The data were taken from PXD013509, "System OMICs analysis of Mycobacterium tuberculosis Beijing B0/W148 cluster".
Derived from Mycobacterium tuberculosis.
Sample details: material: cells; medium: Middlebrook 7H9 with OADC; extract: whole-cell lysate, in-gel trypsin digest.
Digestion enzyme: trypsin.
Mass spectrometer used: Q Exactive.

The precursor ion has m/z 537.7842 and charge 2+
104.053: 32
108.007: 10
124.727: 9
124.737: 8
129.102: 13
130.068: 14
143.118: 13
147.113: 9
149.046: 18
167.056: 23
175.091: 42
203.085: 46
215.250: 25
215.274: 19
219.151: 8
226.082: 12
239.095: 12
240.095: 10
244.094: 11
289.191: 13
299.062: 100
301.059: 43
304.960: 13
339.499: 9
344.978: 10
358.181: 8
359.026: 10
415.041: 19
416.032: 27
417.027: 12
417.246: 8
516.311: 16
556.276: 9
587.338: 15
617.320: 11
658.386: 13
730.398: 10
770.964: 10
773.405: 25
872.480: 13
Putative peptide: MAVDAAVQAAK (prob. 0.99)
Modifications: none
Formula: C45H79N13O15S
Monoisotopic mass: 1073.5539 Da
Precursor error: -0.1 ppm
Explained intensity: 32%
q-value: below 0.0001
Organism: Mycobacterium tuberculosis
Residues the ladder does not order: M1-A2
Fragment matches:
b2	203.085
a2	175.091
M immonium	104.053
y8	773.405
y5	516.311
y7	658.386
y9	872.480
y1-H2O	129.102
y3	289.191
y1	147.113
y4	417.246